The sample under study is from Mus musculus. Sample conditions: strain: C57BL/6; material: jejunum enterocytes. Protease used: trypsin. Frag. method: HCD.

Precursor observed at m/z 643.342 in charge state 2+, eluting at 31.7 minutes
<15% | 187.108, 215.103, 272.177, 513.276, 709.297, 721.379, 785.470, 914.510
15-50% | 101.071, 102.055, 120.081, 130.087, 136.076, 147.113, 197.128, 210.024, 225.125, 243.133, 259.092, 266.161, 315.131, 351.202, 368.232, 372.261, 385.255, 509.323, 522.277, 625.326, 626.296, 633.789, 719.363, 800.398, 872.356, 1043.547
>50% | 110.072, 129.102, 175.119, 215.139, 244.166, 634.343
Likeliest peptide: EIEEYIHKPK (0.99)
Molecular formula: C59H92N14O18
Monoisotopic mass: 1284.6714 Da
Matched intensity: 62%
Bond coverage: 7 of 9
Marked peaks:
y1	147.11
y2	244.17
y3	372.26
y4	509.32
y6	785.47
y7	914.51
y8	1043.55
y8++	522.28
b2	243.13
y1-H2O	129.10
y1-NH3	130.09
y8-H2O++	513.28
b2-H2O	225.13
a1	102.06
a2	215.14
prec-H2O++	634.34
internal EE	259.09
internal HK	266.16
H immonium	110.07
Y immonium	136.08